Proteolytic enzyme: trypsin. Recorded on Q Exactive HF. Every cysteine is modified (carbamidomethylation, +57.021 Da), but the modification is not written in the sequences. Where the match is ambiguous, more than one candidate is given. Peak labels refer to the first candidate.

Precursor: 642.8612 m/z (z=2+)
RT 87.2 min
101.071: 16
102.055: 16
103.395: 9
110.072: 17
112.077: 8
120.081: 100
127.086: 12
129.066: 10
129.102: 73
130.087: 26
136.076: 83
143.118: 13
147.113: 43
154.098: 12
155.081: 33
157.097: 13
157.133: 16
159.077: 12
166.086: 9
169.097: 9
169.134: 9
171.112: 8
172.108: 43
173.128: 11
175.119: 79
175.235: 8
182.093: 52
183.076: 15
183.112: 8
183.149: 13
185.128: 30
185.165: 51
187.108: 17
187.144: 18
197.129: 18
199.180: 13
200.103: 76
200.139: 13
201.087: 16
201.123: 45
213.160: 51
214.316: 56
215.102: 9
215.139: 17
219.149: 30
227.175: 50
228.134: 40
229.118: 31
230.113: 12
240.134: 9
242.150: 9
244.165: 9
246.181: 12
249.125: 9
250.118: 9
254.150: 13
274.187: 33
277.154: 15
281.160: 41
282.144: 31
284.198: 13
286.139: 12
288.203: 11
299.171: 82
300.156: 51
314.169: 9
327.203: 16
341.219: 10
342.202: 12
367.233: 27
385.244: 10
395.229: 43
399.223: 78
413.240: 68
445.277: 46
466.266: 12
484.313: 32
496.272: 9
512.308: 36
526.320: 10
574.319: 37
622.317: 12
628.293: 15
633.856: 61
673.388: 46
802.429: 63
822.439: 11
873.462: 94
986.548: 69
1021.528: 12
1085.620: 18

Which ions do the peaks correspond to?
147.113: y1; 246.181: y2; 445.277: y4; 574.319: y5; 673.388: y6; 802.429: y7; 873.462: y8; 986.548: y9; 1085.620: y10; 200.103: b2; 299.171: b3; 129.102: y1-H2O; 130.087: y1-NH3; 182.093: b2-H2O; 183.076: b2-NH3; 281.160: b3-H2O; 282.144: b3-NH3; 395.229: b4-NH3; 466.266: b5-NH3; 822.439: b8-H2O; 1021.528: b10-H2O; 101.071: a1; 172.108: a2; 633.856: prec-H2O 2+; 284.198: AVL internal; 300.156: AEV internal; 314.169: LAE internal; 413.240: VLAE internal; 102.055: imm(E)

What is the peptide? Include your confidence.
1. QAVLAEVEAQVK - 99%

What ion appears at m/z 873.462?
The peak at m/z 873.462 is assigned to y8, which represents the last 8 residues (AEVEAQVK), charge 1+.